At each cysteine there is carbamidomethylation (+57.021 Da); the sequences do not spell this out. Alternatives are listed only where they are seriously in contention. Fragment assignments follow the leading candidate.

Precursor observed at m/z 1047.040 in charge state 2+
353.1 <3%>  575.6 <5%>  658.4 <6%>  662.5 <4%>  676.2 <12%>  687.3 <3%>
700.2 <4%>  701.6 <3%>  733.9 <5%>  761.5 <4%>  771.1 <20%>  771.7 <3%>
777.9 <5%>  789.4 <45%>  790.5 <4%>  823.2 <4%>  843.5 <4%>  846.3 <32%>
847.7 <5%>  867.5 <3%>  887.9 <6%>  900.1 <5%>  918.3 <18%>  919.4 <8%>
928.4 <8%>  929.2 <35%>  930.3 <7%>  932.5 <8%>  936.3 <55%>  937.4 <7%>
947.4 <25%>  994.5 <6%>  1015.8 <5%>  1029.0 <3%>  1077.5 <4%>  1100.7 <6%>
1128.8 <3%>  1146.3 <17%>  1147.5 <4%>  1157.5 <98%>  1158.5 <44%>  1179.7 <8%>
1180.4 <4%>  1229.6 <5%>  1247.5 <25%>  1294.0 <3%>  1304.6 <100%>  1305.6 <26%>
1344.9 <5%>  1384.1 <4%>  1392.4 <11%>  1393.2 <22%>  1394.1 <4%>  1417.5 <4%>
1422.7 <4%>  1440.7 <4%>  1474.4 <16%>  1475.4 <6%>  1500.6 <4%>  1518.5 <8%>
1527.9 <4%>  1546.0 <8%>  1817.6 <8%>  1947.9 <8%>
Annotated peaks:
y8 846.3
y9 947.4
y11 1157.5
y12 1304.6
y13 1417.5
y14 1474.4
b7 676.2
b8 789.4
b9 936.3
b11 1146.3
b12 1247.5
b15 1518.5
b18 1817.6
b7-H2O 658.4
b8-H2O 771.1
b9-H2O 918.3
b12-H2O 1229.6
b15-H2O 1500.6
a8 761.5
y18-H2O 2+ or y9-H2O 929.2
b8 M+1 790.5
b9-H2O M+1 919.4
b9 M+1 937.4
b11 M+1 1147.5
y11 M+1 1158.5
y12 M+1 1305.6
y14 M+1 1475.4
Proposed sequence: AFTEVAGIFPITPSSPMAEK
Confidence: secure, 99%
Modifications: none; Intensity explained: 76%; Bonds covered: 8 of 19; Organism: Anaerotignum neopropionicum; Precursor neutral mass: 2092.065 Da; Order not fixed by the main ion series: A1-A6, P10-I11, P13-S15, P16-A18, E19-K20

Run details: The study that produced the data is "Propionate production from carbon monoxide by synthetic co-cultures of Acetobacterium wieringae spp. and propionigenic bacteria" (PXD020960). Species listed for the study: Acetobacterium wieringae and Anaerotignum neopropionicum DSM 3847. Recorded for this sample: strain: Acetobacterium wieringae strain JM + Anaerotignum neopropionicum DSM 3847; material: cell pellet; treatment: carbon monoxide with 20 mM acetate; medium: basal medium with 1 mM formate, 0.1 g/L yeast extract, 20 mM acetate, CO/N2/CO2 (50:30:20) headspace; time: day 15; extract: SDS lysate, in-gel trypsin digest; fraction: gel slice 1. Proteins were proteolysed with trypsin. MS instrument: LTQ Orbitrap | fragmentation: CID. The fragment scans are low resolution (about ±0.5 m/z).